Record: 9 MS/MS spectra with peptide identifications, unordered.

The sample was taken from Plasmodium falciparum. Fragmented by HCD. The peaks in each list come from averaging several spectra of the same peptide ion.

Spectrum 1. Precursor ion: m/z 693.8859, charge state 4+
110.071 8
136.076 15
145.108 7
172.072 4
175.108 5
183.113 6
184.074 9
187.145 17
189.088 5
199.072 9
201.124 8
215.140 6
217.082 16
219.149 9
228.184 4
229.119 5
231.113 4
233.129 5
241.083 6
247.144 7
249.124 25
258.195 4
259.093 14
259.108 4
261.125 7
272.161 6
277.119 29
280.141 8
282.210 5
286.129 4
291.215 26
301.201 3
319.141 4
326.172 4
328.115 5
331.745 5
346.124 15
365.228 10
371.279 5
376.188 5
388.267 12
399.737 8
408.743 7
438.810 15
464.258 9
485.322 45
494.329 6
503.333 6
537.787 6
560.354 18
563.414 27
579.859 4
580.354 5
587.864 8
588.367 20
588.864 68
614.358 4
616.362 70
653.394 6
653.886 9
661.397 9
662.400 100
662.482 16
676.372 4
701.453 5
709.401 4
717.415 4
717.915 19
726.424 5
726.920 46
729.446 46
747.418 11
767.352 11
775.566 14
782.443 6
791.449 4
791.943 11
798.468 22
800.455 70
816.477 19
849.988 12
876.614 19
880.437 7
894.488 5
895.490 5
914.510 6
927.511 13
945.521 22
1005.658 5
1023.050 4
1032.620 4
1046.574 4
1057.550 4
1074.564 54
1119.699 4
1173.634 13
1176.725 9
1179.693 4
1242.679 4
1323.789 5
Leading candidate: [iTRAQ4plex]-LLNMLSEEVFEFGNETLVK[iTRAQ4plex]K[iTRAQ4plex] 0.99
Modified residues: an iTRAQ 4-plex tag on the N-terminus, an iTRAQ 4-plex tag on K19 and an iTRAQ 4-plex tag on K20
Peak labels: 662.400 is y9^2, 616.362 is b4, 800.455 is y11^2, 588.864 is y8^2, 1074.564 is b8, 729.446 is b5, 726.920 is y10^2, 485.322 is b3, 277.119 is internal FE, 563.414 is y2, 291.215 is y1, 249.124 is internal FE-28, 945.521 is b7, 798.468 is b6-18, 588.367 is a4, 717.915 is y10-18^2, 816.477 is b6, 876.614 is y5, 560.354 is y7^2, 187.145 is internal TL-28, 662.482 is y3, 217.082 is internal SE, 346.124 is internal SEE, 438.810 is y5^2, 259.093 is internal EE, 775.566 is y4, 927.511 is b7-18, 1173.634 is b9, 849.988 is y12^2, 791.943 is y11-17^2, 1176.725 is y8, 653.886 is y9-17^2, 219.149 is internal VF-28, 199.072 is internal SE-18, 201.124 is internal LS, 247.144 is internal VF, 145.108 is intact tag, 494.329 is y6-18^2, 503.333 is y6^2, 653.394 is y9-18^2, 183.113 is internal LS-18, 241.083 is internal EE-18, 215.140 is internal TL, 914.510 is y13^2, 1005.658 is y6, 371.279 is b2, 282.210 is y2^2, 328.115 is internal SEE-18, 331.745 is y3^2, 376.188 is internal EVF, 229.119 is internal EV, 189.088 is internal SE-28, 701.453 is a5, 580.354 is y8-17^2, 1323.789 is y9, 258.195 is b1, 579.859 is y8-18^2, 172.072 is internal GN, 1046.574 is a8, 791.449 is y11-18^2, 259.108 is internal FE-18, 1119.699 is y7, 319.141 is internal FGN

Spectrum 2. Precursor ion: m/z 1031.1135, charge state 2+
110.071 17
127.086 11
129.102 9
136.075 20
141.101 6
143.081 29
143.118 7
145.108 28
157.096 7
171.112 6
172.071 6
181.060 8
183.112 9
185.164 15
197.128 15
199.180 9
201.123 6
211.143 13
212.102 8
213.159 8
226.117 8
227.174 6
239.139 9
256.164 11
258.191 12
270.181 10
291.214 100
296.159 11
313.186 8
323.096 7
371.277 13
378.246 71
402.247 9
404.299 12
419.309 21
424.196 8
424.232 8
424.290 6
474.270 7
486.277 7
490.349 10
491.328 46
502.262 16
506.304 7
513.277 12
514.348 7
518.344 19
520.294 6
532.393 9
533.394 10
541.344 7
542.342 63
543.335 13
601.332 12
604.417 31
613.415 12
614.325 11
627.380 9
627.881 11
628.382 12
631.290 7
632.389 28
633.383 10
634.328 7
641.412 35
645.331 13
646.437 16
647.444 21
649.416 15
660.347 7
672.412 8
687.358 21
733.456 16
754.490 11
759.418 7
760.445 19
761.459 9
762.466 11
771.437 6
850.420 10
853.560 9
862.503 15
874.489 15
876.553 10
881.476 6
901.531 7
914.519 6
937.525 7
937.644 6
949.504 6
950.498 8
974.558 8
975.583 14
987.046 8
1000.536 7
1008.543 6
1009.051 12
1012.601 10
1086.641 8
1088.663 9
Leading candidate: [iTRAQ4plex]-LIFNQNVLIEEILSK[iTRAQ4plex] 0.99
Modified residues: an iTRAQ 4-plex tag on the N-terminus and an iTRAQ 4-plex tag on K15
Peak labels: 291.214 is y1, 378.246 is y2, 491.328 is y3, 604.417 is y4, 632.389 is b4, 145.108 is intact tag, 518.344 is b3, 760.445 is b5, 733.456 is y5, 874.489 is b6, 862.503 is y6, 975.583 is y7, 371.277 is b2, 258.191 is b1, 490.349 is a3, 633.383 is b4 13C, 761.459 is b5 13C, 1088.663 is y8, 1086.641 is b8

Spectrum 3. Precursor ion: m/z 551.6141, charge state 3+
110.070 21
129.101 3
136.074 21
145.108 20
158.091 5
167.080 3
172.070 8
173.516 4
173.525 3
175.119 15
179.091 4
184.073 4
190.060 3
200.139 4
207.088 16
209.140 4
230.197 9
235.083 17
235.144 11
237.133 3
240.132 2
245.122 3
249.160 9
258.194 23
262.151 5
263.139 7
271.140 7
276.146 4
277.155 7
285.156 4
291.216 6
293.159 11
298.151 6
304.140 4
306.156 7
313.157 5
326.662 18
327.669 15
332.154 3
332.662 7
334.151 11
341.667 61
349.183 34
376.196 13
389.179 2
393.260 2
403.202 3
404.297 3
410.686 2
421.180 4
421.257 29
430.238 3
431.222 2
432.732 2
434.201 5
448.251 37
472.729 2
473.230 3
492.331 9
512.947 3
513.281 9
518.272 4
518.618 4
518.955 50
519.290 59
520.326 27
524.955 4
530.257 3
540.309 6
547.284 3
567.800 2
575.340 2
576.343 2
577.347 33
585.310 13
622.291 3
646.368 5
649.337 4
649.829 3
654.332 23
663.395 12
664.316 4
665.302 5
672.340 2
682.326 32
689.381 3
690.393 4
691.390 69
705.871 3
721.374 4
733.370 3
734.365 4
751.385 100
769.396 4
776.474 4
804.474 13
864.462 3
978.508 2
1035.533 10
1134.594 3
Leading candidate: [iTRAQ4plex]-IYVGNLPS[Phospho]HVSSR 0.99
Modified residues: an iTRAQ 4-plex tag on the N-terminus and phosphorylation on S8
Peak labels: 751.385 is y7-98, 691.390 is b5, 519.290 is prec-98^3 13C, 518.955 is prec-98^3, 448.251 is y4, 349.183 is y3, 577.347 is b4, 421.257 is b2, 520.326 is b3, 654.332 is y6-98, 258.194 is b1, 110.070 is immonium H, 136.074 is immonium Y, 145.108 is intact tag, 327.669 is y6-98^2, 175.119 is y1, 376.196 is y7-98^2, 585.310 is y5, 804.474 is b6, 663.395 is a5, 235.144 is internal YV-28, 293.159 is y5^2, 1035.533 is y10-98, 492.331 is a3, 230.197 is a1, 172.070 is internal GN, 271.140 is internal VGN, 263.139 is internal YV, 262.151 is y2, 434.201 is internal YVGN, 158.091 is y1-17, 209.140 is internal HV-28, 518.272 is y10-98^2, 649.337 is y12-98^2, 285.156 is internal GNL, 776.474 is a6, 430.238 is y4-18, 864.462 is y8-98, 649.829 is y12-98^2 13C, 1134.594 is y11-98, 237.133 is internal HV, 332.154 is y3-17, 245.122 is y2-17, 978.508 is y9-98, 567.800 is y11-98^2, 393.260 is a2, 431.222 is y4-17

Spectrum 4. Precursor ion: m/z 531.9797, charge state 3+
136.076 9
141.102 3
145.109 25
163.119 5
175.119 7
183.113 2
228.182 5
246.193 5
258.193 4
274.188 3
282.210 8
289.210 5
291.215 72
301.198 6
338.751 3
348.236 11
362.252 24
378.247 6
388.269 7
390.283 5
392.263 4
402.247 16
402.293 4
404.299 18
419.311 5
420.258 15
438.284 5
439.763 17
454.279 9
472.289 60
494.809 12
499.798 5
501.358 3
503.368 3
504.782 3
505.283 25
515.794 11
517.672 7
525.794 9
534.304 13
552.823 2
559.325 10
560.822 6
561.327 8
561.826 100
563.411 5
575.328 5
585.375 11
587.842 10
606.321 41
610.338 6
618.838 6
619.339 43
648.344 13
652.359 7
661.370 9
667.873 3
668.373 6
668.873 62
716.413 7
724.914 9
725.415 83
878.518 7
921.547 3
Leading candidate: [iTRAQ4plex]-LVDIMK[iTRAQ4plex]GEEK[iTRAQ4plex] 0.99
Modified residues: an iTRAQ 4-plex tag on the N-terminus, an iTRAQ 4-plex tag on K6 and an iTRAQ 4-plex tag on K10
Peak labels: 561.826 is y7^2, 291.215 is y1, 668.873 is y9^2, 472.289 is b3, 619.339 is y8^2, 606.321 is y4, 505.283 is y6^2, 145.109 is intact tag, 439.763 is y5^2, 402.247 is y2-18, 420.258 is y2, 494.809 is b6^2, 585.375 is b4, 587.842 is b8^2, 454.279 is b3-18, 716.413 is b5, 652.359 is b9^2, 878.518 is y5, 610.338 is y8-18^2, 258.193 is b1, 274.188 is y1-17, 552.823 is y7-18^2

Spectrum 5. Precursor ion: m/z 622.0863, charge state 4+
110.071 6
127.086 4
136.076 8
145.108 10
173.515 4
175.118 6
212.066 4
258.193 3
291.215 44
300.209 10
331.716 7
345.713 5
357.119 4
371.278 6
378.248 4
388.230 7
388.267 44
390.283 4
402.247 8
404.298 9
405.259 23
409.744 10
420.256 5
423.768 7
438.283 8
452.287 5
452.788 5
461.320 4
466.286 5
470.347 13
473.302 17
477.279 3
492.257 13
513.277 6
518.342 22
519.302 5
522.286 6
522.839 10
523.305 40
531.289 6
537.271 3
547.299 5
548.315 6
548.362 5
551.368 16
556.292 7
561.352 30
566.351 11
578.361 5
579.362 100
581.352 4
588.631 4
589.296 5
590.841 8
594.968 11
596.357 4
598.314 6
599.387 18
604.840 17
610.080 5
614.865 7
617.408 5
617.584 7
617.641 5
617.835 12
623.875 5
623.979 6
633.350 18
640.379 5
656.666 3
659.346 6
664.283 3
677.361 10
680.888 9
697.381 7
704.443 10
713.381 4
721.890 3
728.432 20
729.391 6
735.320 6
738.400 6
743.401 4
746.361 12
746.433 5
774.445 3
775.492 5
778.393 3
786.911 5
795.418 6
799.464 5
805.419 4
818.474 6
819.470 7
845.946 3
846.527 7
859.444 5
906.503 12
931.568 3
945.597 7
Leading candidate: [iTRAQ4plex]-K[iTRAQ4plex]LC[Carbamidomethyl]AGINYFSHSDSVINK[iTRAQ4plex] 0.99
Modified residues: an iTRAQ 4-plex tag on the N-terminus, an iTRAQ 4-plex tag on K1, carbamidomethylation on C3 and an iTRAQ 4-plex tag on K18
Peak labels: 291.215 is y1, 523.305 is b7^2, 405.259 is y2, 518.342 is y3, 604.840 is b8^2, 617.835 is prec-17^4, 906.503 is y7, 145.108 is intact tag, 409.744 is b5^2, 704.443 is y5, 136.076 is immonium Y, 819.470 is y6, 556.292 is b12^3, 388.230 is y2-17, 617.584 is prec-18^4, 818.474 is b5, 522.286 is y8^2, 110.071 is immonium H, 513.277 is y8-18^2, 617.408 is y4, 345.713 is b3^2, 466.286 is b6^2, 713.381 is b10-17^2, 931.568 is b6, 721.890 is b10^2, 656.666 is b15^3

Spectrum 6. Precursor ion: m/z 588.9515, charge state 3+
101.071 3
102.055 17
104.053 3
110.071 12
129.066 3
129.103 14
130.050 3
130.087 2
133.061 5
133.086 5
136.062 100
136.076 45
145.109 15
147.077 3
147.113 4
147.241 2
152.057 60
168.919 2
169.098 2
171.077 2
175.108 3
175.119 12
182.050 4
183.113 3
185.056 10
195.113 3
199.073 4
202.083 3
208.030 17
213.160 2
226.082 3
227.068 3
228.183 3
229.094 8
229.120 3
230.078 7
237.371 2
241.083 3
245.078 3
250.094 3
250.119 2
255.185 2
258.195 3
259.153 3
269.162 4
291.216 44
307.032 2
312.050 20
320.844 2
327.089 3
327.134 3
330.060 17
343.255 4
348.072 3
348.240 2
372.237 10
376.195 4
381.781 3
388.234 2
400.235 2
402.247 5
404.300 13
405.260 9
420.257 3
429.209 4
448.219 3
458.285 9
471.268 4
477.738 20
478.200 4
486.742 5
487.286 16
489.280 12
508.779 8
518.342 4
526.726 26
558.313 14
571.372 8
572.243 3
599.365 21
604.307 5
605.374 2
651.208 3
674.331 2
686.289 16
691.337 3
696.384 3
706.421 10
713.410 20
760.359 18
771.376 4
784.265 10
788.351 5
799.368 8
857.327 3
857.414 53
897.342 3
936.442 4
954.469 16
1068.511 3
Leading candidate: [iTRAQ4plex]-INNINPPS[Phospho]SDINSR 0.85; or [iTRAQ4plex]-INNINPPSS[Phospho]DINSR 0.10
Localization is not certain.
Modified residues: an iTRAQ 4-plex tag on the N-terminus and phosphorylation on S8
Peak labels under the best match: 857.414 is y8-98, 526.726 is y9^2, 599.365 is b4, 713.410 is b5, 477.738 is y9-98^2, 760.359 is y7-98, 954.469 is y9-98, 145.109 is intact tag, 175.119 is y1, 489.280 is y4, 372.237 is b2, 458.285 is a3, 571.372 is a4, 604.307 is y5, 376.195 is y3, 429.209 is y8-98^2, 478.200 is y8^2, 471.268 is y4-18, 691.337 is y6, 258.195 is b1, 696.384 is b5-17, 1068.511 is y10-98

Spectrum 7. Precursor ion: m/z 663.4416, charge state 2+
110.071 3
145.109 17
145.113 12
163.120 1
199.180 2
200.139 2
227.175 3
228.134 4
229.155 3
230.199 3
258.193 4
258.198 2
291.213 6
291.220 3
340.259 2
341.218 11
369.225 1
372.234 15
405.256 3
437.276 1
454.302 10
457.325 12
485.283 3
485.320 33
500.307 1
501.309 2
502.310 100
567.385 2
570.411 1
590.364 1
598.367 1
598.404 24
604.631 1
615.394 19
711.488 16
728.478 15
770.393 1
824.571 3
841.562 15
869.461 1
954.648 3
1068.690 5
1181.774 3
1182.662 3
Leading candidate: [iTRAQ4plex]-INIIIIPNK[iTRAQ4plex] 0.99
Modified residues: an iTRAQ 4-plex tag on the N-terminus and an iTRAQ 4-plex tag on K9
Peak labels: 502.310 is y3, 485.320 is b3, 598.404 is b4, 615.394 is y4, 145.109 is intact tag, 711.488 is b5, 728.478 is y5, 841.562 is y6, 372.234 is b2, 457.325 is a3, 341.218 is internal NII, 454.302 is internal NIII, 291.213 is y1, 1068.690 is y8, 228.134 is internal NI, 258.193 is b1, 405.256 is y2, 485.283 is y3-17, 227.175 is internal II, 954.648 is y7, 824.571 is b6, 230.199 is a1, 199.180 is internal II-28, 340.259 is internal III, 200.139 is internal NI-28, 570.411 is a4, 598.367 is y4-17

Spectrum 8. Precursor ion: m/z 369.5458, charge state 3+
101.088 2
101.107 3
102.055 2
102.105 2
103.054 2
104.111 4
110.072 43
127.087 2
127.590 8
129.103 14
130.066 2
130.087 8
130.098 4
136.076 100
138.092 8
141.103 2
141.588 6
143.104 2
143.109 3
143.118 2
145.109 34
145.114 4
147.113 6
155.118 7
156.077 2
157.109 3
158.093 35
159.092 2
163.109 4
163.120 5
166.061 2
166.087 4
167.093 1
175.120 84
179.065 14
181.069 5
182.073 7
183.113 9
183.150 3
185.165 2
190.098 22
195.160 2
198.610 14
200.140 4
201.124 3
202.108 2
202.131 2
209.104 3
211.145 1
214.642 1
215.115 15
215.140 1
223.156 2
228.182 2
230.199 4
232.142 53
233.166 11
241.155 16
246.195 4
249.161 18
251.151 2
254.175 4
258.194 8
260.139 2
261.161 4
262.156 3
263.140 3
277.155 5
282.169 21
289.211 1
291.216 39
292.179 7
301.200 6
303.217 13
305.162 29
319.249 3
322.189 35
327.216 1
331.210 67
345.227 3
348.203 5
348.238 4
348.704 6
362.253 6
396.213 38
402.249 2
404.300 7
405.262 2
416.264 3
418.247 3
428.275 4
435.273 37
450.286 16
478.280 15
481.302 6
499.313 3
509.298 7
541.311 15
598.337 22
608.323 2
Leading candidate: [iTRAQ4plex]-HNIYIFR 0.99
Modified residues: an iTRAQ 4-plex tag on the N-terminus
Peak labels: 136.076 is immonium Y, 175.120 is y1, 110.072 is immonium H, 396.213 is b2, 435.273 is y3, 158.093 is y1-17, 322.189 is y2, 145.109 is intact tag, 305.162 is y2-17, 190.098 is b2-17^2, 598.337 is y4, 282.169 is b1, 249.161 is internal IY-28, 198.610 is b2^2, 233.166 is internal IF-28, 509.298 is b3, 141.588 is b1^2, 481.302 is a3, 277.155 is internal IY, 261.161 is internal IF, 254.175 is a1, 418.247 is y3-17, 157.109 is y1-18

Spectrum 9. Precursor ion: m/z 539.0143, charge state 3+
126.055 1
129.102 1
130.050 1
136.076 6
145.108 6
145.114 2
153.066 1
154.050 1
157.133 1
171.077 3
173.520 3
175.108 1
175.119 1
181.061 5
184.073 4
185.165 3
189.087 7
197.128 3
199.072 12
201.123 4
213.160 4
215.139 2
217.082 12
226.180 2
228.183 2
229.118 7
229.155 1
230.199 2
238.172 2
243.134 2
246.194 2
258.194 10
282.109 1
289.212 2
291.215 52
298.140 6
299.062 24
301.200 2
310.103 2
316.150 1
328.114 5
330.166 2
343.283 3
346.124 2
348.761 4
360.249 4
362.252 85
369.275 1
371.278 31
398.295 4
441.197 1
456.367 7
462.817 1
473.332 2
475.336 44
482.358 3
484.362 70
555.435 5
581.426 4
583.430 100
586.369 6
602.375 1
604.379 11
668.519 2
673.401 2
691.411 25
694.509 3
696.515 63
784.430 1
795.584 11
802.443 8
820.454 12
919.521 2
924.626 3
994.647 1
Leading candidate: [iTRAQ4plex]-LIIVLVESELAK[iTRAQ4plex] 0.99
Modified residues: an iTRAQ 4-plex tag on the N-terminus and an iTRAQ 4-plex tag on K12
Peak labels: 583.430 is b4, 362.252 is y2, 484.362 is b3, 696.515 is b5, 291.215 is y1, 475.336 is y3, 371.278 is b2, 691.411 is y5, 820.454 is y6, 217.082 is internal ES, 199.072 is internal ES-18, 604.379 is y4, 795.584 is b6, 258.194 is b1, 802.443 is y6-18, 229.118 is internal VE, 189.087 is internal ES-28, 456.367 is a3, 298.140 is internal VES-18, 586.369 is y4-18, 145.108 is intact tag, 555.435 is a4, 328.114 is internal ESE-18, 201.123 is internal VE-28, 213.160 is internal IV, 185.165 is internal IV-28, 924.626 is b7, 343.283 is a2, 330.166 is internal SEL, 230.199 is a1, 668.519 is a5, 919.521 is y7, 673.401 is y5-18, 215.139 is internal EL-28, 346.124 is internal ESE, 238.172 is y3^2, 243.134 is internal EL, 316.150 is internal VES